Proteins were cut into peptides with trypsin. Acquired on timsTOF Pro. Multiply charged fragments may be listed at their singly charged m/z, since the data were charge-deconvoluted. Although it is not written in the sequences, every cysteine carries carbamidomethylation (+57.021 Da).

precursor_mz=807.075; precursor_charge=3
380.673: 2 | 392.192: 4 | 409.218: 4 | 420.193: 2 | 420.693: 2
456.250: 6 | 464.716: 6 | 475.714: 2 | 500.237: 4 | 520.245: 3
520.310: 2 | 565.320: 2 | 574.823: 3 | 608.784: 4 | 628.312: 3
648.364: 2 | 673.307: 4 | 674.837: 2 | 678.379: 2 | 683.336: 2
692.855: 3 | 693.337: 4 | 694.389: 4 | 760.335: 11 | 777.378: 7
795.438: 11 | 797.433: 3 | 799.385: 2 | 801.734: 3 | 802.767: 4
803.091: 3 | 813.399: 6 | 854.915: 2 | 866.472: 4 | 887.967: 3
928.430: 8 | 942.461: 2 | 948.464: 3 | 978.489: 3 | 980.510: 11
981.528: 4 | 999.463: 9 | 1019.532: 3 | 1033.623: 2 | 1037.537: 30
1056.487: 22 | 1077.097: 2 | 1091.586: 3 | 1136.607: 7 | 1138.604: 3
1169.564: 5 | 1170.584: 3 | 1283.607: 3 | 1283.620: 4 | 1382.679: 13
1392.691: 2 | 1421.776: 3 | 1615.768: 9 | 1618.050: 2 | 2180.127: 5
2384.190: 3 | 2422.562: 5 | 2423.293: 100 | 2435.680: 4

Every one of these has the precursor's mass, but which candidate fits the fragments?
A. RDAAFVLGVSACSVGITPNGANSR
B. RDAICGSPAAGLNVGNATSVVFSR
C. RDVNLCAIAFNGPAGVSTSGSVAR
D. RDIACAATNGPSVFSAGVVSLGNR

B, i.e. RDAICGSPAAGLNVGNATSVVFSR.

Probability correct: 99%
Annotated peaks: b7^2 = 380.673, y3-NH3 = 392.192, y3 = 409.218, b8-H2O^2 = 420.193, b8-NH3^2 = 420.693, b4 = 456.250, b9^2 = 464.716, b10^2 = 500.237, b6 = 673.307, b14-NH3^2 = 683.336, y6 = 694.389, b7 = 760.335, b16^2 = 777.378, y7 = 795.438, b18-NH3^2 = 854.915, y8 = 866.472, b9 = 928.430, y9 = 980.510, b10 = 999.463, y10-H2O = 1019.532, y10 = 1037.537, b11 = 1056.487, y11 = 1136.607, b12 = 1169.564, b13 = 1283.620, b14 = 1382.679